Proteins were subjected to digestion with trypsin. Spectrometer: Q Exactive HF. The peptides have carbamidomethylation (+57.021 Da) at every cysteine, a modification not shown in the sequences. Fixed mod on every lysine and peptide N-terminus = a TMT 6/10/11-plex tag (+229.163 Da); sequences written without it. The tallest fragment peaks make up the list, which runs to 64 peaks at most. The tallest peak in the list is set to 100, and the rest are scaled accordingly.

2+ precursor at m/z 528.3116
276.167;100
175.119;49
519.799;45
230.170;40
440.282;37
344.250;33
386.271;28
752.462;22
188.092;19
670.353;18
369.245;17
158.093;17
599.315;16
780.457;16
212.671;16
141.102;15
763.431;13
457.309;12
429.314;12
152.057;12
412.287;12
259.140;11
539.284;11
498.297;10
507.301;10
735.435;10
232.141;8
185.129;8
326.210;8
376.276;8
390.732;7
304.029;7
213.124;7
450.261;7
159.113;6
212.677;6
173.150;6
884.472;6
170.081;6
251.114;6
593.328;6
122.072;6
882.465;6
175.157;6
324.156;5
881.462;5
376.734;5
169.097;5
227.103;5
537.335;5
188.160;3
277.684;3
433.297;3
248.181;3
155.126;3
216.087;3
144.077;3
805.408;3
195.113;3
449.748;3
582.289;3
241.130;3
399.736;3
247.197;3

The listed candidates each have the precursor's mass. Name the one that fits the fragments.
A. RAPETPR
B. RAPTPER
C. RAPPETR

C

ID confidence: 0.98
Peak identities: 276.17: y2; 175.12: y1; 519.80: precursor-NH3(2+); 230.17: cleaved tag; 440.28: b2-NH3; 386.27: b1; 752.46: a5; 670.35: y6; 158.09: y1-NH3; 599.32: y5; 780.46: b5; 141.10: int. AP-CO; 763.43: b5-NH3; 457.31: b2; 429.31: a2; 259.14: y2-NH3; 326.21: b4(2+); 390.73: b5(2+); 324.16: int. PPE; 169.10: int. AP; 227.10: int. PE; 537.34: b3-NH3; 195.11: int. PP; 582.29: y5-NH3